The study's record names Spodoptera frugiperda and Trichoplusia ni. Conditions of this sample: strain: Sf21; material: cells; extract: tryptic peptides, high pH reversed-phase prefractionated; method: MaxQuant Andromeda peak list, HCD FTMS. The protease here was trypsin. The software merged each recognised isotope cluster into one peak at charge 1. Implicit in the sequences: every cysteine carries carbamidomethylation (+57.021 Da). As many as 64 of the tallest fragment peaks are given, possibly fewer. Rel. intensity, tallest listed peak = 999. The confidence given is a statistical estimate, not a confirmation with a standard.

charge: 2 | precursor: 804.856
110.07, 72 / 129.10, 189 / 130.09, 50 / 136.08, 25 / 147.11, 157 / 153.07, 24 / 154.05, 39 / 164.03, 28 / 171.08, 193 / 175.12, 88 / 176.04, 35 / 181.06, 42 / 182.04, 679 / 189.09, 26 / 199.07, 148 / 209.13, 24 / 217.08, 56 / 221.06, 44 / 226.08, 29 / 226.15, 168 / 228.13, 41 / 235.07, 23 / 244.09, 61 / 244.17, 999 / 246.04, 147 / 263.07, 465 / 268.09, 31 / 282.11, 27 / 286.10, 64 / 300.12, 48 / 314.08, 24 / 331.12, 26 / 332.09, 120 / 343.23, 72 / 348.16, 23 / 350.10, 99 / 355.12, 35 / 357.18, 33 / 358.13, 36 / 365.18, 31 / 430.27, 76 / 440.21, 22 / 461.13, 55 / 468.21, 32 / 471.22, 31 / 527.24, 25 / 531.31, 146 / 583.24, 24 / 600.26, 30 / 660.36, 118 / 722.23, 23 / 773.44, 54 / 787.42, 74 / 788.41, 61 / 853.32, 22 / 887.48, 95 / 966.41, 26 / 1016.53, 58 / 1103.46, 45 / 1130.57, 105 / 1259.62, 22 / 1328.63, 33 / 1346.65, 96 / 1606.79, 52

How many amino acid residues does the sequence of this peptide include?
It contains 14 residues.

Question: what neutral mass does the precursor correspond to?
1607.697 Da, from (m/z − 1.00728) × 2.

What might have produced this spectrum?
1. DM(+15.99)SENENLETSVPK	very strong, 99%

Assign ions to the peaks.
129.10: y_1-H2O+, 130.09: y_1-NH3+, 147.11: y_1+, 171.08: internal-TS-H2O, 189.09: internal-TS, 199.07: b_2-CH4SO+, 217.08: internal-SE, 226.08: internal-EN-H2O, 226.15: y_2-H2O+, 228.13: internal-NL, 235.07: a_2+, 244.09: internal-EN, 244.17: y_2+, 263.07: b_2+, 286.10: b_3-CH4SO+, 331.12: internal-SEN, 332.09: b_3-H2O+, 343.23: y_3+, 350.10: b_3+, 357.18: internal-ENL, 358.13: internal-NEN, 430.27: y_4+, 461.13: b_4-H2O+, 471.22: internal-NENL, 531.31: y_5+, 660.36: y_6+, 722.23: b_6+, 773.44: y_7+, 887.48: y_8+, 1016.53: y_9+, 1130.57: y_10+, 1259.62: y_11+, 1328.63: y_12-H2O+, 1346.65: y_12+

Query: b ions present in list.
b2, b3 and b6.